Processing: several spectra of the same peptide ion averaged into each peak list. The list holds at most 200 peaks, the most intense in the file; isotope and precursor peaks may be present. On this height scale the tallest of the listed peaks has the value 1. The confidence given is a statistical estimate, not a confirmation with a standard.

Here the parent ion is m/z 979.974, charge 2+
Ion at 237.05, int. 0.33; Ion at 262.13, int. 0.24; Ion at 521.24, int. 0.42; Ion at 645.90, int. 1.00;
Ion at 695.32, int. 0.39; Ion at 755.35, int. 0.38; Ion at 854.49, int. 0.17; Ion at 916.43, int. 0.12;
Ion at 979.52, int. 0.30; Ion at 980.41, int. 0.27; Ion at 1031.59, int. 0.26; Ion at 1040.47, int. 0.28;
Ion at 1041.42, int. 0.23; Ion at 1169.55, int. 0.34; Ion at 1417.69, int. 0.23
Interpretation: VVDVETM[Oxidation]EGEVYAVFQK
P(correct): 90%
Modifications: oxidation on M7
Backbone bonds with an ion: 6 of 16
Assigned peaks: y4 = 521.24; y6 = 755.35; y10 = 1169.55; y9 = 1040.47; y12 = 1417.69; y9 13C = 1041.42; y7 = 854.49

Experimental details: Derived from Zea mays. Precursor fragmentation: HCD. Fragment m/z values are accurate only to about 0.5.